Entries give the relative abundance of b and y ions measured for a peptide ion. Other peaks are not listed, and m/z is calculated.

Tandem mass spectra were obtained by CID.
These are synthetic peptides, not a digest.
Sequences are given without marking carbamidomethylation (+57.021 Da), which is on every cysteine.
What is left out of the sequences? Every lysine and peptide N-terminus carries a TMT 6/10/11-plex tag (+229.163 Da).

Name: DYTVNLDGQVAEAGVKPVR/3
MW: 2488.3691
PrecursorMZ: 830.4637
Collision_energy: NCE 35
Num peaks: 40
345.1971 180 b1+
364.7527 56 y4++
371.2401 112 y3+
414.2869 45 y5++
442.7976 56 y6++
478.3161 370 y7++
508.2605 90 b2+
542.8375 56 y8++
578.3560 157 y9++
609.3082 303 b3+
627.8902 168 y10++
691.9195 101 y11++
708.3766 415 b4+
720.4302 999 y12++
728.4980 135 y4+
777.9437 101 y13++
822.4195 202 b5+
884.5879 314 y6+
891.5072 236 y15++
935.5035 191 b6+
941.0414 90 y16++
955.6250 281 y7+
991.5652 135 y17++
1050.5305 819 b7+
1060.0754 505 b16++
1073.0969 393 y18++
1084.6676 213 y8+
1107.5520 67 b8+
1108.6018 22 b17++
1155.7047 382 y9+
1158.1360 270 b18++
1235.6106 191 b9+
1254.7732 123 y10+
1334.6790 90 b10+
1405.7161 22 b11+
1439.8531 34 y12+
1534.7587 67 b12+
1554.8801 34 y13+
1605.7958 34 b13+
1667.9642 22 y14+

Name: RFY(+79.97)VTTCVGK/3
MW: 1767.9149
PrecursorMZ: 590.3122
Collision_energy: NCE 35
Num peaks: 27
193.6393 10 b1++
266.6864 20 y3++
346.7018 60 y4++
376.2757 280 y1+
386.2713 20 b1+
388.6883 100 b3++
397.2256 30 y5++
433.2972 999 y2+
438.2225 110 b4++
447.7495 60 y6++
488.7464 190 b5++
497.2837 10 y7++
532.3656 450 y3+
533.3397 130 b2+
539.2702 100 b6++
618.7985 30 y8++
619.2855 350 b7++
668.8198 400 b8++
692.3962 270 y4+
697.3305 140 b9++
776.3694 30 b3+
793.4440 120 y5+
875.4378 80 b4+
894.4916 50 y6+
976.4855 70 b5+
1077.5332 20 b6+
1237.5638 10 b7+

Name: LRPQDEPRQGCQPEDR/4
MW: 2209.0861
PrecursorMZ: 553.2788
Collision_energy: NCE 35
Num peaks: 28
175.1190 145 y1+
250.1813 18 b2++
258.6243 18 y4++
290.1459 327 y2+
343.2543 18 b1+
407.9016 73 b8+++
420.2505 400 b5++
450.5878 18 b9+++
457.8738 36 y11+++
469.5949 36 b10+++
484.7718 545 b6++
499.3554 54 b2+
516.2413 200 y4+
522.9385 91 b11+++
533.2982 91 b7++
538.9023 91 y13+++
565.6246 164 b12+++
571.2533 36 y14+++
611.3487 36 b8++
621.7858 999 y10++
623.2870 363 y15+++
644.2998 18 y5+
686.3071 254 y11++
743.8206 36 y12++
839.4937 54 b5+
847.9333 54 b12++
856.3763 18 y14++
861.3519 18 y7+

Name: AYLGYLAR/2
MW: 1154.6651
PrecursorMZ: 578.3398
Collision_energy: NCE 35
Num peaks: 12
175.1190 210 y1+
246.1561 20 y2+
301.2073 270 b1+
359.2401 80 y3+
464.2707 410 b2+
522.3035 60 y4+
634.3762 430 b4+
692.4090 270 y6+
797.4395 999 b5+
855.4723 539 y7+
910.5236 749 b6+
981.5607 659 b7+

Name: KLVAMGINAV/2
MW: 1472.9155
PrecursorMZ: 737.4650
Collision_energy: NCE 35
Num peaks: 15
303.1663 10 y3+
501.3327 110 b5++
529.8434 290 b6++
586.3855 260 b7++
587.4281 140 b1+
604.3123 20 y6+
643.4070 909 b8++
675.3494 20 y7+
678.9255 999 b9++
700.5121 30 b2+
799.5806 80 b3+
870.6177 90 b4+
1001.6582 70 b5+
1058.6797 40 b6+
1171.7637 80 b7+

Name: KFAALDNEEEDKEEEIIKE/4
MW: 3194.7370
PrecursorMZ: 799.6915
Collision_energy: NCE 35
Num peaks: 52
294.2177 30 b1++
309.7048 30 y3++
367.7519 90 b2++
403.2704 180 b3++
430.7682 40 y5++
438.7890 220 b4++
495.2895 100 y6++
505.3183 180 y2+
552.8445 709 b6++
573.9854 30 y10+++
587.4281 90 b1+
609.8660 210 b7++
616.9996 30 y11+++
618.4024 230 y3+
660.0138 40 y12+++
674.3873 300 b8++
693.3840 180 b12+++
698.0281 80 y13+++
731.4865 270 y4+
734.4965 100 b2+
736.3704 240 y14+++
738.4397 999 y8++
774.0651 120 y15+++
779.4124 210 b14+++
803.4299 40 b10++
805.5336 20 b3+
821.4232 30 y17+++
822.4265 509 b15+++
860.5291 509 y5+
860.9434 779 b11++
876.5707 70 b4+
897.8159 80 b17+++
924.9958 210 y11++
989.5717 350 y6+
1016.9019 30 b18+++
1039.5723 40 b12++
1046.5386 440 y13++
1104.0520 140 y14++
1104.6818 260 b6+
1118.6143 90 y7+
1160.5940 70 y15++
1168.6149 40 b14++
1196.1125 130 y16++
1218.7247 20 b7+
1231.6311 60 y17++
1233.1362 70 b15++
1289.6782 90 b16++
1305.1654 40 y18++
1346.2202 70 b17++
1347.7672 30 b8+
1475.8722 20 y8+
1476.8098 20 b9+

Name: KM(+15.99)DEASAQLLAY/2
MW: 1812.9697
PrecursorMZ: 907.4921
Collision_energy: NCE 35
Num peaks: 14
568.8047 20 b6++
587.4281 10 b1+
604.3233 30 b7++
668.3526 569 b8++
724.8946 949 b9++
781.4366 999 b10++
816.9552 869 b11++
849.4904 90 b3+
978.5330 20 b4+
1049.5702 20 b5+
1136.6022 20 b6+
1207.6393 30 b7+
1335.6979 30 b8+
1448.7820 10 b9+